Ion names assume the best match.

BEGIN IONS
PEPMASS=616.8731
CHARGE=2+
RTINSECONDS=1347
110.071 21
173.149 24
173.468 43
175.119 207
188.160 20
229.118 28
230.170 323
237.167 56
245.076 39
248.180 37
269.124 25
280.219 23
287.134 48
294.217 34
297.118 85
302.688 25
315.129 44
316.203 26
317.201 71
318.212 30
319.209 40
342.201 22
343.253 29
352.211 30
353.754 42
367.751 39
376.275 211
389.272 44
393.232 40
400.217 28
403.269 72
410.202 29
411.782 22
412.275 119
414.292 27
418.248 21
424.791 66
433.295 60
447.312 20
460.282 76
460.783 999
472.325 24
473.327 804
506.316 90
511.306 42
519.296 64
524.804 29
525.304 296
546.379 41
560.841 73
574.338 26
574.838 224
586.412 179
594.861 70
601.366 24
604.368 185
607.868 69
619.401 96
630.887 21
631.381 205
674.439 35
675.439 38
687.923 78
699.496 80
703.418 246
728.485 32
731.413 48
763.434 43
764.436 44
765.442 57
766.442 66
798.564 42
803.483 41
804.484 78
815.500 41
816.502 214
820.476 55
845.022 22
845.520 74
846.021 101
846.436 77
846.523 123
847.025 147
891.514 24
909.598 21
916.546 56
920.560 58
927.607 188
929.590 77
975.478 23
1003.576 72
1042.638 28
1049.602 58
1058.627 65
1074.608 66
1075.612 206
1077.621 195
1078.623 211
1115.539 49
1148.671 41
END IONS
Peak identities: 175.119 is y1; 230.170 is tag ion; 287.134 is y2-NH3; 317.201 is b1; 400.217 is y3-NH3; 418.248 is b2; 519.296 is b3; 601.366 is y5; 607.868 is p-H2O^2+; 703.418 is b5; 815.500 is y7; 816.502 is b6; 916.546 is y8; 929.590 is b7; 1058.627 is b8
Ranked matches:
- (+229.16)-STTIALLER	90%
Molecular formula: C51[13C]4H98N13[15N]O17
Calculated monoisotopic mass: 1231.7339 Da
Explained intensity: 17%
Bonds covered: 8 of 8
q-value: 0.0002
Protein: Mating factor A secretion protein STE6-like protein (CTHT_0025690, G0S617)
Position in protein: 1150-1158
Observed mass: 1231.732 Da
Likely interfering peptide: (+229.16)-ADTTIDEASLPMK(+229.16) (3+), giving 376.275 is y1; 604.368 is y3; 731.413 is b5; 804.484 is y5; 846.436 is b6; 975.478 is b7

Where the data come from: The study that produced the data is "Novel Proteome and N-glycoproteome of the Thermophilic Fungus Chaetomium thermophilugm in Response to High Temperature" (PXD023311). Origin (species): Thermochaetoides thermophila. Sample details: strain: CGMCC 3.17990; material: mycelium; medium: CCM medium; time: 3 days growth; temperature: 30, 50 and 55 °C mixed in one TMT set; fraction: 10. Protease for the digest: trypsin. The fragmentation method was HCD, and the measurements were made on Q Exactive Plus.